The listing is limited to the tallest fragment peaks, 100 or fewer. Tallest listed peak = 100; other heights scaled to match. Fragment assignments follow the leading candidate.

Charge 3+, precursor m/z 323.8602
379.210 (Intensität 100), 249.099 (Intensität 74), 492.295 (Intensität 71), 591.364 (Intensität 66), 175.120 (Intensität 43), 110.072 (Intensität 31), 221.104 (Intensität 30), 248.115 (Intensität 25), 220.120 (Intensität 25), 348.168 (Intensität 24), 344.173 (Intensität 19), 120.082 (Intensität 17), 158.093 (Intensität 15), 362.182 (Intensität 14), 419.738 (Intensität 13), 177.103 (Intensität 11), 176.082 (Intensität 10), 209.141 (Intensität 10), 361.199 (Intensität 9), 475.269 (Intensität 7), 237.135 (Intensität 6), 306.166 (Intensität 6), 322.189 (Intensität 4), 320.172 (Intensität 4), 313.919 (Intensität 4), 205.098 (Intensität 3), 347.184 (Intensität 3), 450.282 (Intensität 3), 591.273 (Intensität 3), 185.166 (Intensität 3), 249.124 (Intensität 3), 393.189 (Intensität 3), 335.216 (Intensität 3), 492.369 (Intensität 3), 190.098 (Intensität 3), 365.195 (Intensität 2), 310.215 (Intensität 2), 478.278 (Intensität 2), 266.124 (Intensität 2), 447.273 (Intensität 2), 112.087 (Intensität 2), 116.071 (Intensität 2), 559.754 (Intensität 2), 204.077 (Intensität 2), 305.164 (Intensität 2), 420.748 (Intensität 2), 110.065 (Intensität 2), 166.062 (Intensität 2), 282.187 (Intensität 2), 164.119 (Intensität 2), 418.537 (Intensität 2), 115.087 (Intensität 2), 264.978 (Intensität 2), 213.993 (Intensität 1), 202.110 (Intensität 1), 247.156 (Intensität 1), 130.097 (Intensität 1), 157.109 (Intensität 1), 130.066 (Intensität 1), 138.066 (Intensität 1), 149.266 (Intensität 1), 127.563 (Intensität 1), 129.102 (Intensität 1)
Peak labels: [(379.210, "b3+"), (492.295, "y4+"), (591.364, "b5+"), (175.120, "y1+"), (110.072, "imm H"), (120.082, "imm F"), (158.093, "y1-NH3+"), (362.182, "b3-NH3+"), (177.103, "internal GF-CO"), (209.141, "internal HV-CO"), (361.199, "b3-H2O+"), (475.269, "y4-NH3+"), (237.135, "internal HV"), (322.189, "y2+"), (205.098, "internal GF"), (450.282, "a4+"), (365.195, "internal QHV"), (478.278, "b4+"), (266.124, "internal QH"), (112.087, "imm R-NH3"), (305.164, "y2-NH3+"), (157.109, "y1-H2O+")]
Likeliest peptide: LQHVLGFR
ID confidence: 0.99
Modified residues: none
Molecular formula: C45H72N14O10
Calculated monoisotopic mass: 968.5556 Da
Protein's organism: Homo sapiens
Measured neutral mass: 968.559 Da
Order taken from the database: L1-H3

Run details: Sample origin: Homo sapiens. The enzyme used for digestion was trypsin. The data were collected using HCD fragmentation.